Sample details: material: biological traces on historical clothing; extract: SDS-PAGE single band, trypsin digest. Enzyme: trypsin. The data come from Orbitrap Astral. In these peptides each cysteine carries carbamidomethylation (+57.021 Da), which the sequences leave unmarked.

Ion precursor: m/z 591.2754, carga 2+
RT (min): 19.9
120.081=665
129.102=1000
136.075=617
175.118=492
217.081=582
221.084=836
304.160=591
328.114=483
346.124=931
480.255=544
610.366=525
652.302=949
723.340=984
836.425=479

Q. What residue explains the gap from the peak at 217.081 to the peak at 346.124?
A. A residue mass of 129.043, that of glutamate (E), matches the observed gap of 129.043.

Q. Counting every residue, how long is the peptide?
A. Residue count: 11.

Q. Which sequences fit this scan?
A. {"DTELAGDAFSR": "99%"}

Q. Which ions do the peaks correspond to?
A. {"y1": 175.118, "y4": 480.255, "y6": 652.302, "y7": 723.340, "y8": 836.425, "b2": 217.081, "b3": 346.124, "b3-H2O": 328.114, "imm F": 120.081}

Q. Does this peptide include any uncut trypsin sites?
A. It has none.

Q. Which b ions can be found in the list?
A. b2 and b3.

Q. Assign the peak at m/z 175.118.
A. Ion y1 is the peak at m/z 175.118: the last residue (R), charge 1+.

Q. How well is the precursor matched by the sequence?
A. The calculated m/z comes out at 591.2753, for an error of +0.2 ppm.